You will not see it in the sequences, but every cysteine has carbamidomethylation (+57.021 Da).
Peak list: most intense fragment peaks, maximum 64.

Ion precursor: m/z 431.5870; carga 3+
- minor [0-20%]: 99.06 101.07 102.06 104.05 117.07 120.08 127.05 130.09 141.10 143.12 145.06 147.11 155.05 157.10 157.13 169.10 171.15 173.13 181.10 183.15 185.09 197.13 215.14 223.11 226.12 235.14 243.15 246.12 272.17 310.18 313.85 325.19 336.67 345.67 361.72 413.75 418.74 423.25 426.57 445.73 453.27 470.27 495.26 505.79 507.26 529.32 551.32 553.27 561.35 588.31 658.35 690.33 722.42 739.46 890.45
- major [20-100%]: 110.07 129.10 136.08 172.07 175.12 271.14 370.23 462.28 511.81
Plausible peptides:
* GNVVPSPLPTRR | 99%
Modified residues: none
Molecular formula: C56H97N19O16
Theoretical neutral mass: 1291.7361 Da
Mass error: +2.4 ppm
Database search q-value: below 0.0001
Precursor neutral mass: 1291.739 Da
Residues whose order the peaks leave open: G1-N2, P7-L8, P9-R11
Labelled peaks: 155.05 b2-17; 157.10 internal-PS-28; 172.07 b2; 175.12 y1; 185.09 internal-PS; 197.13 internal-VP; 243.15 a3; 271.14 b3; 361.72 y6-17(2+); 370.23 y6(2+); 413.75 y7(2+); 453.27 y8-18(2+); 462.28 y8(2+); 511.81 y9(2+); 529.32 y4; 561.35 y10(2+); 739.46 y6

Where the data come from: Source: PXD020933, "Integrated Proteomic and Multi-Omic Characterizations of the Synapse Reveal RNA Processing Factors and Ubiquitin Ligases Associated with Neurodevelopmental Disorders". Organisms in this study: Homo sapiens and Mus musculus. Experimental condition: strain: hiPSC-derived induced neurons; material: induced neurons; time: 3 weeks; extract: postsynaptic density fraction. The enzyme used for digestion was trypsin. The mass spectrometer used was Q Exactive, with HCD as the fragmentation method.